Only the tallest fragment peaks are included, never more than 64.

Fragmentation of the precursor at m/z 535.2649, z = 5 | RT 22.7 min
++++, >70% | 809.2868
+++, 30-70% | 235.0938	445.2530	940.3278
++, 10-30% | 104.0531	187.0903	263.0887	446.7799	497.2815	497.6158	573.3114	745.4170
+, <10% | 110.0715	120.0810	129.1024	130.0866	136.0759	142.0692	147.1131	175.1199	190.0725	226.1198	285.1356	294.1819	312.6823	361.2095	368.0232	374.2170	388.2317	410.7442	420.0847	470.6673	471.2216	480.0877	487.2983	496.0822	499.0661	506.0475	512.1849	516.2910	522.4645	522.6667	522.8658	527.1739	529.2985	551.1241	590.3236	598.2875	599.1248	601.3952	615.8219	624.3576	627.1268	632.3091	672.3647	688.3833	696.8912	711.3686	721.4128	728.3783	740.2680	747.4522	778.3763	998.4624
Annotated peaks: y_1 = 175.12 | y_3 = 374.22 | y_4 = 487.30 | y_5 = 624.36 | y_5^2+ = 312.68 | y_6 = 721.41 | y_6^2+ = 361.21 | y_7^2+ = 410.74 | y_10^2+ = 590.32 | y_12^2+ = 728.38 | b_2 = 285.14 | p-CH4SO^5+ = 522.46 | immonium M = 104.05 | immonium H = 110.07 | immonium F = 120.08 | immonium Y = 136.08 | p-CH4SO^5+ isotope = 522.67 | p-CH4SO^5+ 2nd isotope = 522.87
First choice: FHM[Oxidation]HDKYNKFEIMDVPHLQAR - high, 85%; other - very low, 15%
Mods: oxidation on M3; Formula: C120H178N34O32S2; Monoisotopic mass: 2671.2788 Da; Precursor mass error: +3.5 ppm; Share of listed intensity explained: 18%; Bond coverage: 9 of 20; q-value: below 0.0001; Organism: Methanococcus maripaludis; Residues the ladder does not order: F1-H2, M3-K9, F10-E11, I12-D14, Q19-A20

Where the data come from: Species listed for the study: Nitratidesulfovibrio vulgaris str. Hildenborough and Methanococcus maripaludis S2. The sample: treatment: monoculture; material: whole cells; medium: CCMA medium, anaerobic, 37 °C; time: stationary phase. The peptides result from digestion with trypsin. Fragment spectra were generated by HCD and measured on Orbitrap Exploris 480.